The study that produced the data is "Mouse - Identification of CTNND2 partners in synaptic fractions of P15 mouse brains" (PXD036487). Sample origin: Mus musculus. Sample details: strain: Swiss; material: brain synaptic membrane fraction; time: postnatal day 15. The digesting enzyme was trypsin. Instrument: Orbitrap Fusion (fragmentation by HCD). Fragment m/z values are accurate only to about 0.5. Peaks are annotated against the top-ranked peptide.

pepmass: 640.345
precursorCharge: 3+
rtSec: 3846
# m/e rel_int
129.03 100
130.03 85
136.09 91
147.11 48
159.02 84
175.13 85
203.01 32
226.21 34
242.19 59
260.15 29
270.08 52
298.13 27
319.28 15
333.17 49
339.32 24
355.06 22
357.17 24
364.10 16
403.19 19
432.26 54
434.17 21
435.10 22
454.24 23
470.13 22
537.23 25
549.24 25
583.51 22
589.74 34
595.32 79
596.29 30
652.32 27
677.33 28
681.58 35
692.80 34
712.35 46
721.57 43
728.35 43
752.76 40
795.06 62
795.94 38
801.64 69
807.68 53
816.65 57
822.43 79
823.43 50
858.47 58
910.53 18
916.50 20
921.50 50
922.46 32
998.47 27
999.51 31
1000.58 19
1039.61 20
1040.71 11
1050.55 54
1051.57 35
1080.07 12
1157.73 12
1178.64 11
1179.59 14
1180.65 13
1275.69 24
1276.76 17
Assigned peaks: 136.09 Imm-Y; 175.13 y1; 822.43 y8; 595.32 y5; 816.65 y15++; 432.26 y4; 1050.55 y10; 921.50 y9; 823.43 y8 13C; 333.17 y3; 147.11 a2; 752.76 y14++; 1051.57 y10 13C; 589.74 y11++; 922.46 y9 13C; 596.29 y5 13C; 260.15 a3; 998.47 b9; 298.13 y5++; 549.24 b10++; 1275.69 y12; 435.10 b8++; 916.50 y17++; 1276.76 y12 13C; 1178.64 y11
Proposed peptide: SSLQLDPKEVGGLYVASR
Match confidence: 99%
Could also be: -
Modified residues: none | Molecular formula: C84H139N23O28 | Monoisotopic mass: 1918.0160 Da | Matched intensity: 44% | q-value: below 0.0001 | Protein's organism: Mus musculus | Precursor neutral mass: 1918.013 Da | Order not shown by the fragments: S2-L3, L5-D6, G11-L13, A16-S17